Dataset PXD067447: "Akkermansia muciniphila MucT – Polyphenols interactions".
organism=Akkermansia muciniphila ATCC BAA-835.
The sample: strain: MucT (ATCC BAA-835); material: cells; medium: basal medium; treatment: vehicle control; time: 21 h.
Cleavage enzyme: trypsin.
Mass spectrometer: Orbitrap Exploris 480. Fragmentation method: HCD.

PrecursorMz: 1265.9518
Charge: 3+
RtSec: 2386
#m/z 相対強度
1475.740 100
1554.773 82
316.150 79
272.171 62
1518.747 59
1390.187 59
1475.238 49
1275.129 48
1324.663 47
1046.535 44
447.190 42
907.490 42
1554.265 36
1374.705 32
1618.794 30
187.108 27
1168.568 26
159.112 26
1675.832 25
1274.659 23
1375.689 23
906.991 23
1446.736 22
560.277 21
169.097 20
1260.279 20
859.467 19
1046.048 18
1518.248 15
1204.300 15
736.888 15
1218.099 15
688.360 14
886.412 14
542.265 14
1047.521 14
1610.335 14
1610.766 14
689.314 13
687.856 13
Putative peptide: SVEMLEASGLMVNVEDYDNKVGFSERAN(+0.98)VPIEPR (confidence 70%) or SVEMLEASGLMVNVEDYDN(+0.98)KVGFSERANVPIEPR (confidence 10%)
Explained peaks (first sequence): y2 = 272.17 | y13^2 = 736.89 | y16^2 = 907.49 | y18^2 = 1046.54 | y20^2 = 1168.57 | y21^2 = 1218.10 | y22^2 = 1275.13 | y23^2 = 1324.66 | y24^2 = 1390.19 | y25^2 = 1446.74 | y26^2 = 1475.24 | y27^2 = 1518.75 | y28^2 = 1554.27 | y29^2 = 1618.79 | b2 = 187.11 | b3 = 316.15 | b4 = 447.19 | b5 = 560.28 | b6 = 689.31 | y14-NH3 = 1554.77 | b2-H2O = 169.10 | b5-H2O = 542.27 | b9-H2O = 886.41 | a2 = 159.11 | precursor-NH3^3 = 1260.28 | y26^2 M+1 = 1475.74